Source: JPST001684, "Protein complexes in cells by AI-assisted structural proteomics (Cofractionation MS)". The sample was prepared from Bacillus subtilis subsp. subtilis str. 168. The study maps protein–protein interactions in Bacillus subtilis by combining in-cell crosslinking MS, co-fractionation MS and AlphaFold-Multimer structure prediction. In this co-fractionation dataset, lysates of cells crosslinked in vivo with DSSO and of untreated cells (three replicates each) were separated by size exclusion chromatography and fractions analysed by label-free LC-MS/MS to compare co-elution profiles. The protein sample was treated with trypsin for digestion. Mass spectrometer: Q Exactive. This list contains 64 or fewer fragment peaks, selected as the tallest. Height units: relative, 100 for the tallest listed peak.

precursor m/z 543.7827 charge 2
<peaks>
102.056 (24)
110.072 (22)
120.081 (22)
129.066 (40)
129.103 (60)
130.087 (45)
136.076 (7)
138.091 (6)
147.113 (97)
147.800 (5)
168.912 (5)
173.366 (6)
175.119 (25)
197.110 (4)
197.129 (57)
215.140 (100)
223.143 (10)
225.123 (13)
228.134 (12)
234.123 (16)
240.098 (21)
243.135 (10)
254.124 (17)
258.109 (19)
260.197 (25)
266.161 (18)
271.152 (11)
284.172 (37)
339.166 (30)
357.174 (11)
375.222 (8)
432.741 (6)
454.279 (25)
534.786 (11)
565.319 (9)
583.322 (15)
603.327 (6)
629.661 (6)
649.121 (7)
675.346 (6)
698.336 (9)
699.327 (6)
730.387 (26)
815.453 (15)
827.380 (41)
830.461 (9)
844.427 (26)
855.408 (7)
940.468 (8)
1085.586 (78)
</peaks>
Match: EINFEAVHK, probability 99%
Formula: C49H75N13O15
Theoretical neutral mass: 1085.5506 Da
Intensity explained: 56%
Cleavages seen: 6 of 8
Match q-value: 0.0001
Species: Bacillus subtilis
Precursor neutral mass: 1085.551 Da
Order not fixed by the main ion series: E1-I2, A6-V7
Interpreted peaks: a1 (102.056) | imm H (110.072) | imm F (120.081) | y1-H2O (129.103) | y1-NH3 (130.087) | y1 (147.113) | a2 (215.140) | b2-H2O (225.123) | internal-IN (228.134) | b2 (243.135) | y2-H2O (266.161) | y2 (284.172) | b3-H2O (339.166) | b3 (357.174) | y4 (454.279) | prec-H2O++ (534.786) | y5-H2O (565.319) | y5 (583.322) | y6 (730.387) | y7 (844.427) | b8 (940.468)